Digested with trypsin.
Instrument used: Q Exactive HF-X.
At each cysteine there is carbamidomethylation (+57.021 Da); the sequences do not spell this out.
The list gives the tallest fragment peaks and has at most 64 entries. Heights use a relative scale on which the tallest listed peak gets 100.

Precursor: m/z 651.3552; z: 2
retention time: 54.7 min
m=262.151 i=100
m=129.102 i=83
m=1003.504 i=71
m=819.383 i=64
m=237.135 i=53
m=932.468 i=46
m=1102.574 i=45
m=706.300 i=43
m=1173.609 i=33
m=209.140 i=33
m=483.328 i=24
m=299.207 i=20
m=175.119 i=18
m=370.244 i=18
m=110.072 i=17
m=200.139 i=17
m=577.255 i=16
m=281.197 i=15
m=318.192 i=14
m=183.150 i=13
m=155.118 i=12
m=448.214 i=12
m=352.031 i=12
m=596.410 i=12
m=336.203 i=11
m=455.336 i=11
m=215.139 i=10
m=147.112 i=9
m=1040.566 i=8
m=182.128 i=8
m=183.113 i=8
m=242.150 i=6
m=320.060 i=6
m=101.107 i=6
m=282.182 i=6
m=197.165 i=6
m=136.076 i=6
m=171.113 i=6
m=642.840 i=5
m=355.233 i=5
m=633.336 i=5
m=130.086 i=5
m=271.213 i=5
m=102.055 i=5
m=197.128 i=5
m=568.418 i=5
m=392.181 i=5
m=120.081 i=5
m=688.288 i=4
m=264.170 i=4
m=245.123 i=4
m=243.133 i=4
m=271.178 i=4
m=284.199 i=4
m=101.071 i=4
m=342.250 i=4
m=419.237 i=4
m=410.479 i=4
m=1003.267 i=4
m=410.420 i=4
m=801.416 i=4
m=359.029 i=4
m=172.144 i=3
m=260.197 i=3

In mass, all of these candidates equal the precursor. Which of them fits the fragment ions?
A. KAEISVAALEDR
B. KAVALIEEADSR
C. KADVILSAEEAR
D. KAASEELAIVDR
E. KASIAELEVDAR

It's B: KAVALIEEADSR. Matched b and y ions: 4 for A, 16 for B, 4 for C, 5 for D and 4 for E.

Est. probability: 0.99
Peaks accounted for:
175.12 → y1
262.15 → y2
448.21 → y4
577.26 → y5
706.30 → y6
819.38 → y7
932.47 → y8
1003.50 → y9
1102.57 → y10
1173.61 → y11
200.14 → b2
299.21 → b3
370.24 → b4
483.33 → b5
596.41 → b6
1040.57 → b10
245.12 → y2-NH3
688.29 → y6-H2O
182.13 → b2-H2O
183.11 → b2-NH3
281.20 → b3-H2O
282.18 → b3-NH3
419.24 → b8-NH3++
101.11 → a1
172.14 → a2
271.21 → a3
342.25 → a4
455.34 → a5
568.42 → a6
642.84 → precursor-NH3++
171.11 → internal AV
215.14 → internal IE-CO
242.15 → internal AVA
243.13 → internal IE
284.20 → internal VAL
355.23 → internal AVAL
102.06 → immonium E